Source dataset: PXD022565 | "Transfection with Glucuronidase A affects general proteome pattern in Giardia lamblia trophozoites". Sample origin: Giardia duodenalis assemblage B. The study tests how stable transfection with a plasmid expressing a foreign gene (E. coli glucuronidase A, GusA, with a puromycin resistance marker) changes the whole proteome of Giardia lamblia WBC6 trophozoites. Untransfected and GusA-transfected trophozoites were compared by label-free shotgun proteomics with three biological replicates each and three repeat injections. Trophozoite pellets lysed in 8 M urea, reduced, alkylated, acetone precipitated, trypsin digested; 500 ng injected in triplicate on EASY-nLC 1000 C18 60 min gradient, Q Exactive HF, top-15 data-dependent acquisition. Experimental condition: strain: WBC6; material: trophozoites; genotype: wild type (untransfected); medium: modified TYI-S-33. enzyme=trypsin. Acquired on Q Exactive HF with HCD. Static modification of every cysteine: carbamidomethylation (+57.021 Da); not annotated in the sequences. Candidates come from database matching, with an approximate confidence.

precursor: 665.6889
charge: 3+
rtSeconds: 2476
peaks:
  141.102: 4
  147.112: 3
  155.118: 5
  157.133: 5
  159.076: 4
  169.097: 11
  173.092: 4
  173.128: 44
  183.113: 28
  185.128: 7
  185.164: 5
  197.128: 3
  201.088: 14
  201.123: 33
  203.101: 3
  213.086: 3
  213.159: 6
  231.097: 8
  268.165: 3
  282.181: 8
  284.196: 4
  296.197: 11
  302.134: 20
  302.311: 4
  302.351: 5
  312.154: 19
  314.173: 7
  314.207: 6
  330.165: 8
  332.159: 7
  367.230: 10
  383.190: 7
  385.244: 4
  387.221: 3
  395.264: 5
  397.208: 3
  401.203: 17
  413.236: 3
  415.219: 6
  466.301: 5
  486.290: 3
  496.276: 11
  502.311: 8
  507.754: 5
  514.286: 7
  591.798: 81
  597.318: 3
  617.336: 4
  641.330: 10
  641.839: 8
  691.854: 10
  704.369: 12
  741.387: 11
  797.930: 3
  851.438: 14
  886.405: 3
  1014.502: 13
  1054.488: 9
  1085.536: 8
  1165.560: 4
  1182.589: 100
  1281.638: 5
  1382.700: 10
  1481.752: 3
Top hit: VTEAIVTVPAYFSDAQRK
Estimated confidence: almost certain
Modifications: none | Elemental formula: C90H143N23O28 | Explained intensity: 89% | From protein: Cytosolic HSP70 (QR46_4664, A0A132NNL3) | Taxon: Giardia duodenalis | Residues whose order the peaks leave open: V1-T2, A15-R17
Fragment assignments:
* 147.112 = y1
* 502.311 = y4
* 617.336 = y5
* 704.369 = y6
* 851.438 = y7
* 1014.502 = y8
* 507.754 = y8^2
* 1085.536 = y9
* 1182.589 = y10
* 591.798 = y10^2
* 641.330 = y11^2
* 1382.700 = y12
* 691.854 = y12^2
* 1481.752 = y13
* 741.387 = y13^2
* 797.930 = y14^2
* 201.123 = b2
* 330.165 = b3
* 401.203 = b4
* 514.286 = b5
* 1165.560 = y10-17
* 183.113 = b2-18
* 312.154 = b3-18
* 383.190 = b4-18
* 496.276 = b5-18
* 173.128 = a2
* 486.290 = a5
* 141.102 = int PA-28
* 157.133 = int AI-28
* 169.097 = int PA
* 173.092 = int EA-28
* 185.128 = int AI
* 185.164 = int IV-28
* 197.128 = int VP
* 201.088 = int EA
* 203.101 = int TE-28
* 213.086 = int TE-18
* 213.159 = int IV
* 231.097 = int TE
* 268.165 = int VPA
* 284.196 = int AIV
* 296.197 = int IVT-18
* 302.134 = int TEA
* 314.173 = int EAI
* 314.207 = int IVT
* 332.159 = int PAY
* 385.244 = int AIVT
* 413.236 = int EAIV
* 415.219 = int TEAI